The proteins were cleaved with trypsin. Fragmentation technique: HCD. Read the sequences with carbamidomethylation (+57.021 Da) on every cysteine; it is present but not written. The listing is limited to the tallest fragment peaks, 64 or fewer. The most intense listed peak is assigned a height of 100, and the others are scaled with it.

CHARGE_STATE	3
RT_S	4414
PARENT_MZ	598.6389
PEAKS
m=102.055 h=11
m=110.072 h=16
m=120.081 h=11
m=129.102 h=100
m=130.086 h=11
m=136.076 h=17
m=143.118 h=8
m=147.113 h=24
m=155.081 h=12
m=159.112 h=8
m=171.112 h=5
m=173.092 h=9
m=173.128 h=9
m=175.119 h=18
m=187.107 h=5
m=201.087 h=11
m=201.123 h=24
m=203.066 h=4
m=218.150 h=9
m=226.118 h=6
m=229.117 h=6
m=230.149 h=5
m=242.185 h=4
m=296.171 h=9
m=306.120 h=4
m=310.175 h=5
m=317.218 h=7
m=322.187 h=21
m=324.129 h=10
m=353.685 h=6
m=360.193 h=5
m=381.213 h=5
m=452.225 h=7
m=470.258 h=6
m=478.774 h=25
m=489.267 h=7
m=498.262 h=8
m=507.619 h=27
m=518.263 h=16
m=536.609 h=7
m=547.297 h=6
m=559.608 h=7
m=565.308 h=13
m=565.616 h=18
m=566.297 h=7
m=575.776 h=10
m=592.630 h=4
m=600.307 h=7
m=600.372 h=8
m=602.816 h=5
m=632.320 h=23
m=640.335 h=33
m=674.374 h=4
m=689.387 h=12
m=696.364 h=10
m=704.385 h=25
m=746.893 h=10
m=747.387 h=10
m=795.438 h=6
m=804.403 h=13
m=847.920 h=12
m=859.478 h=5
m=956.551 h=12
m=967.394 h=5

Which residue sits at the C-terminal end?
It is arginine (R).

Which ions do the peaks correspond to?
  175.119 y1+ +R
  296.171 y4++ +RYP
  353.685 y5++ +D
  518.263 y8++ +SIE
  575.776 y9++ +D
  632.320 y10++ +I
  696.364 y11++ +K
  746.893 y12++ +T
  498.262 y12+++
  804.403 y13++ +D
  847.920 y14++ +S
  565.616 y14+++
  187.107 b2+ +VS
  159.112 a2+
  592.630 parent-H2O+++
  102.055 imm. E
  136.076 imm. Y

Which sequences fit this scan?
VSDTKIDSIEDRYPR (high)